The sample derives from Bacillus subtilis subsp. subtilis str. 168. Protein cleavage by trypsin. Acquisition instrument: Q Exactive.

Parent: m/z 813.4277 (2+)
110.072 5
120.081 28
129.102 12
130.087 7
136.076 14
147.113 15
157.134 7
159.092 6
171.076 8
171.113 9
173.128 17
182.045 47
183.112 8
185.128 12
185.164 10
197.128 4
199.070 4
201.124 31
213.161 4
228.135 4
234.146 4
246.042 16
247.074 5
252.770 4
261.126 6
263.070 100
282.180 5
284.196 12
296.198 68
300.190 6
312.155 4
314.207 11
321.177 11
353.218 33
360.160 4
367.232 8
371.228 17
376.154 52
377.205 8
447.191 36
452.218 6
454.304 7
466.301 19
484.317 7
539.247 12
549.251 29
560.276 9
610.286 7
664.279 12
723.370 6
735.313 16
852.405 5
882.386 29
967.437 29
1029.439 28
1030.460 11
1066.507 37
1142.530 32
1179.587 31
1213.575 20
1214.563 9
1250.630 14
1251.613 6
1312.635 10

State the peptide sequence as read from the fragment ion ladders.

Precursor m/z = 813.4277, charge = 2+, neutral mass = 1624.841 Da.

y series, C-terminal end first, starting from the mass of water plus a proton (19.018):
y1 147.113: +128.095 = K
y3 377.205: +230.092 = a gap (could be E + T, or M + V, in either order)
y5 549.251: +172.046 = a gap (could be D + G, in either order)
y6 664.279: +115.028 = maybe D
y7 735.313: +71.034 = A
y8 882.386: +147.073 = F
y9 1029.439: +147.053 = F
y10 1142.530: +113.091 = L/I
y11 1213.575: +71.045 = A
y12 1312.635: +99.060 = V
From the final y ion to the full peptide (MH+): 313.21 = an unassigned stretch

Take a proton (1.007) as the start and read the b series from the N-terminus:
b2 201.124: +200.117 = a gap (could be L/I + S, or T + V, in either order)
b3 314.207: +113.083 = L/I
b5 484.317: +170.110 = a gap (could be A + V, or G + L/I, in either order)

That gives {200.117}LVALFFA{115.028}{172.046}{230.092}K; these steps do not settle the rest. L = Leu or Ile.

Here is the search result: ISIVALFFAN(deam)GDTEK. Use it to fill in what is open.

IS weighs 200.116, for the gap of 200.117.
N(deam) weighs 115.027, for the gap of 115.028.
GD weighs 172.048, for the gap of 172.046.
TE weighs 230.090, for the gap of 230.092.
The peptide's calculated mass is 1624.835 Da.

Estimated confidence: 0.99
Fragment matches: 147.113 = y1 +K, 377.205 = y3 +TE, 549.251 = y5 +GD, 664.279 = y6 +N(deam), 735.313 = y7 +A, 882.386 = y8 +F, 1029.439 = y9 +F, 1142.530 = y10 +L, 1213.575 = y11 +A, 1312.635 = y12 +V, 201.124 = b2 +IS, 314.207 = b3 +I, 484.317 = b5 +VA, 129.102 = y1-H2O, 130.087 = y1-NH3, 183.112 = b2-H2O, 296.198 = b3-H2O, 466.301 = b5-H2O, 173.128 = a2, 282.180 = SIV-H2O internal, 284.196 = IVA internal, 300.190 = SIV internal, 371.228 = SIVA internal, 120.081 = Imm-F